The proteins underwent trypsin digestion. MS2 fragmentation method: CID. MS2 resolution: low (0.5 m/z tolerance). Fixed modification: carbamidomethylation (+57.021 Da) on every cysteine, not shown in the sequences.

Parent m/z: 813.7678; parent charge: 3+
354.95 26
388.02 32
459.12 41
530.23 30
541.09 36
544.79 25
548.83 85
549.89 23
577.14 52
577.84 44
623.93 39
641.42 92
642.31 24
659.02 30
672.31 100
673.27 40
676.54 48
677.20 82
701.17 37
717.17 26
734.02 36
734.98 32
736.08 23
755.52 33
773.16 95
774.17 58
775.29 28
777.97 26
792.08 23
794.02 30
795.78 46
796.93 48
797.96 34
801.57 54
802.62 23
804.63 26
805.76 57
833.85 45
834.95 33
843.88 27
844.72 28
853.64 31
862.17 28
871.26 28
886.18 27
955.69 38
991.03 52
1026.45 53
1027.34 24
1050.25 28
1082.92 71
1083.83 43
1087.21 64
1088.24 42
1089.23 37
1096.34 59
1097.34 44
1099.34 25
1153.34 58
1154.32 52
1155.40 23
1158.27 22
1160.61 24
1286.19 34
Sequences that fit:
  LQVGN[+0.9840]GFVDGVAQGPLINEAAIQK [high, 85%]
Modifications: deamidation on N5
Chemical formula: C108H175N29O35
Calculated monoisotopic mass: 2438.2805 Da
Precursor mass error: +0.4 ppm
Explained intensity: 49%
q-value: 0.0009
Neutral mass: 2438.282 Da
Stretches of unproven order: L1-Q2, G4-F7, V8-V11, P15-L16, Q23-K24
Fragment ions: 388.02: y3 | 459.12: y4 | 530.23: y5 | 641.42: y12^2 | 659.02: y6 | 672.31: b14^2 | 677.20: y13^2 | 717.17: b7 | 773.16: y7 | 774.17: y7+i | 833.85: b17^2 | 862.17: y17^2 | 886.18: y8 | 955.69: b19^2 | 991.03: b20^2 | 1026.45: b21^2 | 1050.25: y21^2 | 1082.92: b22^2 | 1087.21: b11 | 1088.24: b11+i | 1096.34: y10 | 1097.34: y10+i | 1099.34: y22^2 | 1153.34: y11 | 1154.32: y11+i | 1158.27: b12